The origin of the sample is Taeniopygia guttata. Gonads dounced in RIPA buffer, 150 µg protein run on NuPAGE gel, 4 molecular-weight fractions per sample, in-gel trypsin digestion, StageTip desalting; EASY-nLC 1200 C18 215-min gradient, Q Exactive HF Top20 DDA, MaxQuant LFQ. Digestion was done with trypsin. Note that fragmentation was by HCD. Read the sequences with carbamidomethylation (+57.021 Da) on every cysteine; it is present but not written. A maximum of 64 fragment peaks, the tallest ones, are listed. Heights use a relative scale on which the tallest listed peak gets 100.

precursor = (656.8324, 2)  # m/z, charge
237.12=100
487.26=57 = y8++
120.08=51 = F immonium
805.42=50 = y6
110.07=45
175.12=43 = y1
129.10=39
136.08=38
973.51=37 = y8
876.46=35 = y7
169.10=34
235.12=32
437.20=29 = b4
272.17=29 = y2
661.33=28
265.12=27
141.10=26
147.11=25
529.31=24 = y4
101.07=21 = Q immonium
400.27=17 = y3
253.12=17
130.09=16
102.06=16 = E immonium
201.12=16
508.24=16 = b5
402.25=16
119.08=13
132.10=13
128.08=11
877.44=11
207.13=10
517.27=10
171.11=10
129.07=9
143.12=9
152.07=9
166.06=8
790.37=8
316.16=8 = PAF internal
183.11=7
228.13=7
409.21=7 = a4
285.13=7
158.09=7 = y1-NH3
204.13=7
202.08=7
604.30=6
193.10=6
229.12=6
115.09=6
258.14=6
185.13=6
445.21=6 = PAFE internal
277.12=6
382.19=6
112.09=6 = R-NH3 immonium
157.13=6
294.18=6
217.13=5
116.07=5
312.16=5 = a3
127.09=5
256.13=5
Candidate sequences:
#1 [-17.0265]-QDLPAFEEKPR - almost certain, 99%
Modifications: cyclisation to pyroglutamate on the N-terminus
Monoisotopic mass: 1311.6459 Da
Precursor mass error: +3.3 ppm
Explained intensity: 40%
Backbone bonds with an ion: 7 of 10
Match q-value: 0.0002
Protein match: Heat shock 70 kDa protein 4 (HSPA4, H0YPI8)
Precursor neutral mass: 1311.650 Da
Stretches of unproven order: Q1-L3, F6-E7